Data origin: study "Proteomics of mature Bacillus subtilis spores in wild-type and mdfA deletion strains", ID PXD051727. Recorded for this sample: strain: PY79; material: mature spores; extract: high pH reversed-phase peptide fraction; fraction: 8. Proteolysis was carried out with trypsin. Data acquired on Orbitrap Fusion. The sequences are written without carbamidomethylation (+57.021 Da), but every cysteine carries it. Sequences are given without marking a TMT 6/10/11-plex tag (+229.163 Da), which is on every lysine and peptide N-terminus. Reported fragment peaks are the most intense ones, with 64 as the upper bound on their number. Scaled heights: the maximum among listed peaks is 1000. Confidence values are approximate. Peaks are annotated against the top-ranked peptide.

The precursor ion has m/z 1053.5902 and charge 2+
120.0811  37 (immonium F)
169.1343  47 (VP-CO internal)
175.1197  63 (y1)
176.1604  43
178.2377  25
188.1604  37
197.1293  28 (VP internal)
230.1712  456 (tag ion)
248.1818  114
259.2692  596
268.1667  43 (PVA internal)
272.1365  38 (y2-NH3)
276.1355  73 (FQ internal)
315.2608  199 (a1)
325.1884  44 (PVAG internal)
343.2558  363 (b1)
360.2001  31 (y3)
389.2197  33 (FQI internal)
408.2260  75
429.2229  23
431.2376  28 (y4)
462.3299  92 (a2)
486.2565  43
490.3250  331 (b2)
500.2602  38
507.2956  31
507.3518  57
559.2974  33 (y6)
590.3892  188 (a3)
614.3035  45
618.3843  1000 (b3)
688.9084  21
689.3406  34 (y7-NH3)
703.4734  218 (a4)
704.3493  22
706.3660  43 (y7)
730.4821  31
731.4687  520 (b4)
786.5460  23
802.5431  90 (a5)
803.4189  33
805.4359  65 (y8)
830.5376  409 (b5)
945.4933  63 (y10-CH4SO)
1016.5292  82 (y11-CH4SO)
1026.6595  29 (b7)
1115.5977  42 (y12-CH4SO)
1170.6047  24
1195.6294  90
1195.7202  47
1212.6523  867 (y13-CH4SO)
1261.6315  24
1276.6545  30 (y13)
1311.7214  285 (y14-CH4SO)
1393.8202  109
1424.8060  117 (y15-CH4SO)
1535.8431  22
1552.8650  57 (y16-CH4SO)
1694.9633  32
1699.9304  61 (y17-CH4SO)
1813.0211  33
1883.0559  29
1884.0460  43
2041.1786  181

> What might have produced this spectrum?
* LFQIVPVAGM(ox)VFGAAANR	confident